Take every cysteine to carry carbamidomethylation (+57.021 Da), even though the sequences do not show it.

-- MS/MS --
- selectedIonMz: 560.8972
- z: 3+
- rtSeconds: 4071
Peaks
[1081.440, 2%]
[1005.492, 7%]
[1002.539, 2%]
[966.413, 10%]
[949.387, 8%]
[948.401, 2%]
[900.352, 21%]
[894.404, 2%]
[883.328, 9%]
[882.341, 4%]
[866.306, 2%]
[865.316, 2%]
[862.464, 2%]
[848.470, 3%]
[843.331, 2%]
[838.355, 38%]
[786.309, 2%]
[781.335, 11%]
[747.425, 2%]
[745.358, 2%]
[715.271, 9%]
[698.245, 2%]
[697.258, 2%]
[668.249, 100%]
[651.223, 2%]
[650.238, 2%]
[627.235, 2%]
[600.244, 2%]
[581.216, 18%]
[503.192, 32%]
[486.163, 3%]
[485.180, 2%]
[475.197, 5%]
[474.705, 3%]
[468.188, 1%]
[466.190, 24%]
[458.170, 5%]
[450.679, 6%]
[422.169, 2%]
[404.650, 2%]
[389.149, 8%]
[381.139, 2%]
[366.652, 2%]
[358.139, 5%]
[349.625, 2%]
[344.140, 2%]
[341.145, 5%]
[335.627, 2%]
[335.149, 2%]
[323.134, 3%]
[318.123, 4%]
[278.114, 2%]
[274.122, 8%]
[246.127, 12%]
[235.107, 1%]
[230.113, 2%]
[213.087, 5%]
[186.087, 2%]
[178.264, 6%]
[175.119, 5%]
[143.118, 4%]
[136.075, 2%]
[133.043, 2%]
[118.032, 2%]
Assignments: y1 +R 175.12; y2 +C 335.15; y3 +M 466.19; y4 +D 581.22; y5 +S 668.25; y6 +I 781.34; y7 +G 838.36; y8 +Q 966.41; y9 +D 1081.44; b2 +CL 274.12; b3 +D 389.15; b4 +N 503.19; b5 +P 600.24; b6 +D 715.27; b7 +Q 843.33; b8 +G 900.35; y2-17 318.12; y5-18 650.24; y5-17 651.22; y8-18 948.40; y8-17 949.39; y8-18^2 474.71; y8-17^2 475.20; b4-18 485.18; b4-17 486.16; b6-18 697.26; b6-17 698.25; b8-18 882.34; b8-17 883.33; a1 133.04; a2 246.13; int(QG) 186.09; int(PD) 213.09; int(PDQ) 341.15
Putative IDs:
- CLDNPDQGISDMCR (confident, 99%)
PTMs: only the fixed ones
Elemental formula: C64H105N21O26S3
Error: -0.2 ppm
Bond coverage: 12 of 13
Protein: Condensin complex subunit 1 (YCS4, Q06156)
Organism: Saccharomyces cerevisiae
Order not shown by the fragments: C1-L2

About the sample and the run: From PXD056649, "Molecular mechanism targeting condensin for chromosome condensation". Species sampled: Saccharomyces cerevisiae. The sample: material: recombinant full-length Sgo1 with condensin holo-complex; treatment: BS3 crosslinking; extract: gel band, GluC then trypsin digest. Protease for the digest: trypsin. The mass spectrometer was Orbitrap Fusion Lumos.